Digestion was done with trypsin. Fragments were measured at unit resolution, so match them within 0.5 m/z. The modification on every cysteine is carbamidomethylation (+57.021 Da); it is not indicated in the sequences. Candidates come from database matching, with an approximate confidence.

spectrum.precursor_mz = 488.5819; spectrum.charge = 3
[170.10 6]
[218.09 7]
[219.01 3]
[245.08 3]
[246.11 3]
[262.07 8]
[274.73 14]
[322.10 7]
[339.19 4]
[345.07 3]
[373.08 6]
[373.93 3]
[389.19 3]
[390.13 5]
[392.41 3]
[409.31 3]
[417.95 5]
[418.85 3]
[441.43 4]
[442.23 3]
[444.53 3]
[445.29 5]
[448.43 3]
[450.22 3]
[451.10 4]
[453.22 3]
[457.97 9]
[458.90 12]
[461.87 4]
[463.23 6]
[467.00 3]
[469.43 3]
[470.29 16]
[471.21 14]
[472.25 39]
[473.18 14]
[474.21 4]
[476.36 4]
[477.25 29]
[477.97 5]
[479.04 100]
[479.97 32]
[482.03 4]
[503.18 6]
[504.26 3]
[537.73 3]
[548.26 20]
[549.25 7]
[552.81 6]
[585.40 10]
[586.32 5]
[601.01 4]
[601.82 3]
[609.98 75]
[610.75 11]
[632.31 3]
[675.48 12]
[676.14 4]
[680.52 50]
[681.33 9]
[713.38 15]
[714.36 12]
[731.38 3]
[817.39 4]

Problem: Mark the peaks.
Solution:
| m/z | ion |
|---|---|
| 218.09 | a2+ |
| 246.11 | b2+ |
| 274.73 | y4++ |
| 322.10 | y2+ |
| 458.90 | b8++ |
| 472.25 | b4-NH3+ |
| 473.18 | b4-NH3+ iso1 |
| 548.26 | y4+ |
| 549.25 | y4+ iso1 |
| 552.81 | y9++ |
| 609.98 | y10++ |
| 675.48 | y11++ |
| 817.39 | b7+ |

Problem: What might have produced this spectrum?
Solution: NMNESLKVPEFR
Estimated confidence: 99%